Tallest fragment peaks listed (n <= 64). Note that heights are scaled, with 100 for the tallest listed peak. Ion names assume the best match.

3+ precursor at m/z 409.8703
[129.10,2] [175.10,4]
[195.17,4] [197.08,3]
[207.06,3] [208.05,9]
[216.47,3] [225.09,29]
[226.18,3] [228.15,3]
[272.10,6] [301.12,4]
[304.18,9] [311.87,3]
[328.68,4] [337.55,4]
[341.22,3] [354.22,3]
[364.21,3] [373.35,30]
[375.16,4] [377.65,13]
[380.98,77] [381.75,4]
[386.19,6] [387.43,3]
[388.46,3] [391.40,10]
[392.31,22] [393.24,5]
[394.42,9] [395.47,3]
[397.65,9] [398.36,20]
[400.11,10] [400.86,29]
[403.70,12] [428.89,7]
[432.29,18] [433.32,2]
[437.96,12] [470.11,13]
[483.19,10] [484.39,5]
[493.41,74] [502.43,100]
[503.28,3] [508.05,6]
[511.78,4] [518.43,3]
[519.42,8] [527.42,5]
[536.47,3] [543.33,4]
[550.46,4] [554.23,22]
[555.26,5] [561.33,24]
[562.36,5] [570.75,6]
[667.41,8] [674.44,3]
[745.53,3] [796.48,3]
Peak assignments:
175.10,y1
197.08,a2
207.06,b2-H2O
225.09,b2
304.18,y2
354.22,b3
373.35,y6++
380.98,y9+++
432.29,y3
433.32,y3 isotope
437.96,y7++
483.19,b4
493.41,y8-H2O++
502.43,y8++
527.42,b9++
543.33,y4-H2O
554.23,b5
555.26,b5 isotope
561.33,y4
562.36,y4 isotope
570.75,y9++
667.41,b6
674.44,y5
745.53,y6
796.48,b7
Top hit: SHEEALEKER
Assignment confidence: very high
Calculated mass: 1226.5891 Da | Error: -0.0 ppm | Share of listed intensity explained: 63% | Order not shown by the fragments: none

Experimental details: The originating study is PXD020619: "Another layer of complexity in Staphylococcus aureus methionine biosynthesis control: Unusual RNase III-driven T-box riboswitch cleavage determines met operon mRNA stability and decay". The sample originates from Staphylococcus aureus subsp. aureus str. Newman. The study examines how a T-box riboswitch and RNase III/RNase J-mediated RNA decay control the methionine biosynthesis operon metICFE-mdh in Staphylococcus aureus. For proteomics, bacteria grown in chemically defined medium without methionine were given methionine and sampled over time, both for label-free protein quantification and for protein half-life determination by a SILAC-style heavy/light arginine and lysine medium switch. Digestion of the proteins employed trypsin. Dissociation method: CID. Fragment m/z values are accurate only to about 0.5.